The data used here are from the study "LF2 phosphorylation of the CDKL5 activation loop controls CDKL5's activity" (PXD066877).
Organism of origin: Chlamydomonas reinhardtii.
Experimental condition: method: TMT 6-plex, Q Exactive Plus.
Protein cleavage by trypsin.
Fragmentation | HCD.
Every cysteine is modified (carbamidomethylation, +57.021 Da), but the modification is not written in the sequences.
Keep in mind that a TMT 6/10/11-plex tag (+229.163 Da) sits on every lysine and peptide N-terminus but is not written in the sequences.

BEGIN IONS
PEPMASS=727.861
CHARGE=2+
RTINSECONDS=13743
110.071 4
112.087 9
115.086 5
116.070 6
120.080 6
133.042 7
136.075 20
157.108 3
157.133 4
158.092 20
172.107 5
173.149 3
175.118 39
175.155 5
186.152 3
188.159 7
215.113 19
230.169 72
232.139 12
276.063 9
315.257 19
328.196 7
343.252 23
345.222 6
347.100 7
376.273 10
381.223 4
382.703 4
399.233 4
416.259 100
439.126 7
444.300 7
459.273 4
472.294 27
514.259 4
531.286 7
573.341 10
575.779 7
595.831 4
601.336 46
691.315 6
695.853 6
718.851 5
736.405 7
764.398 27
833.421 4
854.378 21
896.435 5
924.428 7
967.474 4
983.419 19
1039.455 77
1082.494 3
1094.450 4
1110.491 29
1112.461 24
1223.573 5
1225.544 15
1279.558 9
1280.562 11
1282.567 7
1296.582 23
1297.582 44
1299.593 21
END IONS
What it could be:
1. LEEYCDALGR 99%
Mods: only the fixed ones
Formula: C59[13C]4H100N15[15N]O21S
Calculated mass: 1453.7074 Da
Explained intensity: 76%
Backbone bonds with an ion: 9 of 9
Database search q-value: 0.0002
Protein: WW domain-containing protein (CHLRE_06g278234v5, A0A2K3DP80)
Order not fixed by the main ion series: none
Matched peaks: R-NH3 immonium at 112.087; C(cam) immonium at 133.042; Y immonium at 136.075; y1-H2O+ at 157.108; y1-NH3+ at 158.092; y1+ at 175.118; y2-NH3+ at 215.113; intact tag at 230.169; y2+ at 232.139; internal-CD at 276.063; a1+ at 315.257; y3-NH3+ at 328.196; b1+ at 343.252; y3+ at 345.222; internal-CDA at 347.100; y4-NH3+ at 399.233; y4+ at 416.259; internal-YCD at 439.126; a2+ at 444.300; b2+ at 472.294; y5-NH3+ at 514.259; y5+ at 531.286; a3+ at 573.341; b3+ at 601.336; y6+ at 691.315; prec-H2O++ at 718.851; a4+ at 736.405; b4+ at 764.398; y7+ at 854.378; a5+ at 896.435; b5+ at 924.428; y8+ at 983.419; b6+ at 1039.455; a7+ at 1082.494; y9-H2O+ at 1094.450; b7+ at 1110.491; y9+ at 1112.461; b8+ at 1223.573